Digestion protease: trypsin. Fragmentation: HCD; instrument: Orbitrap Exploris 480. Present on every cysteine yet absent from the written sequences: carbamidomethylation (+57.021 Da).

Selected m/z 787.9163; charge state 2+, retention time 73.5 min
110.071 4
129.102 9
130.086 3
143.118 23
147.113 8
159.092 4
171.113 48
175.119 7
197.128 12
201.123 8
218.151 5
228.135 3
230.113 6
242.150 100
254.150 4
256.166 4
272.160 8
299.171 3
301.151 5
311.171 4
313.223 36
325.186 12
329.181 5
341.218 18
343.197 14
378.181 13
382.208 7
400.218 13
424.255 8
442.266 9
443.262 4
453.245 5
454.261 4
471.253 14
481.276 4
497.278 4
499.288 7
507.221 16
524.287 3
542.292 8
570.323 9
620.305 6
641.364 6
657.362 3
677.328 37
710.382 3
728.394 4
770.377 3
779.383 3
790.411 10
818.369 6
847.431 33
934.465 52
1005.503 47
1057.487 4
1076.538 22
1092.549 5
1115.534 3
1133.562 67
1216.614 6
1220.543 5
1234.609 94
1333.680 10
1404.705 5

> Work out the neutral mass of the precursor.
1573.818 Da, i.e. (m/z − 1.00728) × 2.

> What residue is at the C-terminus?
That is lysine (K).

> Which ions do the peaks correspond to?
y1 = 147.113 | y2 = 218.151 | y3 = 378.181 | y4 = 507.221 | y5 = 620.305 | y6 = 677.328 | y7 = 790.411 | y8 = 847.431 | y9 = 934.465 | y10 = 1005.503 | y11 = 1076.538 | y12 = 1133.562 | y13 = 1234.609 | y14 = 1333.680 | y15 = 1404.705 | b2 = 171.113 | b3 = 242.150 | b4 = 341.218 | b5 = 442.266 | b6 = 499.288 | b7 = 570.323 | b8 = 641.364 | b9 = 728.394 | y1-H2O = 129.102 | y1-NH3 = 130.086 | y2-NH3 = 201.123 | b5-H2O = 424.255 | b6-H2O = 481.276 | b9-H2O = 710.382 | a2 = 143.118 | a4 = 313.223 | internal GIG = 228.135 | internal TGA = 230.113 | internal AVT-H2O = 254.150 | internal AVT = 272.160 | internal TGAA = 301.151 | internal AVTG = 329.181 | internal AAVT = 343.197

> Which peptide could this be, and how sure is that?
VAAVTGAASGIGLECAK (prob. 99%)